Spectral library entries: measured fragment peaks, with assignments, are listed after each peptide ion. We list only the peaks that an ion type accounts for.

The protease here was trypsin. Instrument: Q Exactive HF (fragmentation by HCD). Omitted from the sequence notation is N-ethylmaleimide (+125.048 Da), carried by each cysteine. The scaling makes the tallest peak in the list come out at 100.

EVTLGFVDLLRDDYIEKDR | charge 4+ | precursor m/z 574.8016
171.112 3 LG internal
175.119 39 y1
177.102 60 GF-CO internal
187.144 100 TL-CO internal
201.123 77 a2
205.097 27 GF internal
211.108 15 b2-H2O
215.138 17 TL internal
229.118 18 b2
272.160 8 TLG internal
302.172 3 a3
304.167 3 GFV internal
312.155 28 b3-H2O
330.166 7 b3
412.219 10 y6²⁺
418.241 18 y3
425.237 4 b4-H2O
482.256 3 b5-H2O
547.284 28 y4
550.619 7 y13³⁺
599.642 3 y14³⁺
599.979 5 y14³⁺ isotope
605.295 6 y9²⁺
618.653 8 y15³⁺
660.369 14 y5
661.839 14 y10²⁺
709.865 3 y11-NH3²⁺
718.380 41 y11²⁺
767.384 13 y12-NH3²⁺
775.894 82 y12²⁺
776.396 87 y12²⁺ isotope
816.916 7 y13-NH3²⁺
823.431 18 y6
825.429 65 y13²⁺
898.961 9 y14²⁺
899.464 14 y14²⁺ isotope
918.966 6 y15-NH3²⁺
927.476 60 y15²⁺
927.975 93 y15²⁺ isotope
938.452 6 y7
Confidence in the match: firm